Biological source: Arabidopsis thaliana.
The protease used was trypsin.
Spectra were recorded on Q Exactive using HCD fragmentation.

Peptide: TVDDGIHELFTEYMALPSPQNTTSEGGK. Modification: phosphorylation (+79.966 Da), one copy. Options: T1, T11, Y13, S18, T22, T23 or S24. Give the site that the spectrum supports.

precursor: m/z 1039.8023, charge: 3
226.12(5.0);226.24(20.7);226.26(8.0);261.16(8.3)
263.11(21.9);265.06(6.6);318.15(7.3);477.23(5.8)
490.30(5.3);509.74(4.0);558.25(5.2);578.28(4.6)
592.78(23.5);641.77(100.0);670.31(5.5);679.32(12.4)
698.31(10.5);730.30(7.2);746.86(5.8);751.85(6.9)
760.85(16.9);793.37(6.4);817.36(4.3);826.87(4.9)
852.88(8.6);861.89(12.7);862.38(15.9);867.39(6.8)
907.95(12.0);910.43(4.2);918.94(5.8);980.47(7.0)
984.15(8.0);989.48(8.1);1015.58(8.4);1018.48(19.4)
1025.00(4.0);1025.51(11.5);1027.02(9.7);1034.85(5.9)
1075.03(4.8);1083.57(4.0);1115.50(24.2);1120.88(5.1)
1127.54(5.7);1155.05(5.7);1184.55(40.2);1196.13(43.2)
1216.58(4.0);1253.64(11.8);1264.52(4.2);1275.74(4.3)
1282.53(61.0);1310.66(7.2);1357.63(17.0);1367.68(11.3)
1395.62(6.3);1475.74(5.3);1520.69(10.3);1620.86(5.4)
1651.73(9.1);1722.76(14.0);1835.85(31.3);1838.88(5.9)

The modification resides on S18; written in full, TVDDGIHELFTEYMALPS(ph)PQNTTSEGGK. What is seen for y10++ at 509.74, y8+ at 793.37 and y10+ at 1018.48 fits S18 and does not fit T22. Looking at y12++ at 641.77, y12+ at 1282.53 and b16+ at 1835.85, the match is with S18, not with Y13. There is a fit between y6+ at 578.28, y8+ at 793.37 and y10+ at 1018.48 and S18, and none between y6+ at 578.28, y8+ at 793.37 and y10+ at 1018.48 and T23.

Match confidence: confident
Matched peaks: 226.12 is PQ internal; 261.16 is y3+; 265.06 is PS(ph) internal; 477.23 is y5+; 509.74 is y10++; 578.28 is y6+; 592.78 is y12-H3PO4++; 641.77 is y12++; 670.31 is b12-H2O++; 679.32 is y7+; 698.31 is y13++; 751.85 is b13-H2O++; 760.85 is b13++; 793.37 is y8+; 817.36 is b14-H2O++; 852.88 is b15-H2O++; 861.89 is b15++; 862.38 is b15++ iso1; 867.39 is b8+; 980.47 is b9+; 1018.48 is y10+; 1127.54 is b10+; 1184.55 is y12-H3PO4+; 1264.52 is y12-H2O+; 1282.53 is y12+; 1357.63 is b12+; 1395.62 is y13+; 1520.69 is b13+; 1651.73 is b14+; 1722.76 is b15+; 1835.85 is b16+